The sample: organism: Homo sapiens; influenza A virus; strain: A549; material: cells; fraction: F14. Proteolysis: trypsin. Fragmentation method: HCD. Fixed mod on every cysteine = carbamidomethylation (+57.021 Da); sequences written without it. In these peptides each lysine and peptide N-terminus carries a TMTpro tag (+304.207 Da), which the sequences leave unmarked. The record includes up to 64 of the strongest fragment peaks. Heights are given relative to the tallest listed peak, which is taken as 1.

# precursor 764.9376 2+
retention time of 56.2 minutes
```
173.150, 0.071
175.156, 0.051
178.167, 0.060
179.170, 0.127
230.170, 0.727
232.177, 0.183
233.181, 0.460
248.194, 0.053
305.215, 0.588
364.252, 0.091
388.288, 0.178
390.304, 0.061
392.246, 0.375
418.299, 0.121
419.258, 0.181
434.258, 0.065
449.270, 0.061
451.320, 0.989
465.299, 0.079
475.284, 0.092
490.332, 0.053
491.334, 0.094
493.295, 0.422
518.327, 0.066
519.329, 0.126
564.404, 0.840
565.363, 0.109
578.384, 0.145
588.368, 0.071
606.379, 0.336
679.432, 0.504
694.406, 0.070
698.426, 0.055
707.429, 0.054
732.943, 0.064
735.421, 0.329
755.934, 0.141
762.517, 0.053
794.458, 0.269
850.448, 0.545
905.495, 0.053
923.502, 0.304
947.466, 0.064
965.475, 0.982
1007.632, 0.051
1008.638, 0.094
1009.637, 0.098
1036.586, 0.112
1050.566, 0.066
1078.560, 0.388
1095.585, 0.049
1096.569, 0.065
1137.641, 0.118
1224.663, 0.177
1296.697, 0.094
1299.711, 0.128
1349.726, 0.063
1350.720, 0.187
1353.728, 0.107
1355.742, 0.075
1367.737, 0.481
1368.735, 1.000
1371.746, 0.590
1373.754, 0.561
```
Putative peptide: STIEDDLK - 0.99
PTMs: only the fixed ones
Precursor error: -2.3 ppm
Intensity explained: 54%
Bond coverage: 7 of 7
Protein: Signal-induced proliferation-associated 1-like protein 3 (SIPA1L3, O60292)
Position in protein: 1508-1515
Residues the ladder does not order: none
Ion assignments:
305.22  cleaved tag
364.25  a1
392.25  b1
451.32  y1
465.30  a2
475.28  b2-H2O
493.30  b2
564.40  y2
578.38  a3
588.37  b3-H2O
606.38  b3
679.43  y3
707.43  a4
735.42  b4
755.93  p-H2O(2+)
794.46  y4
850.45  b5
905.50  y5-H2O
923.50  y5
947.47  b6-H2O
965.48  b6
1036.59  y6
1050.57  a7
1078.56  b7
1137.64  y7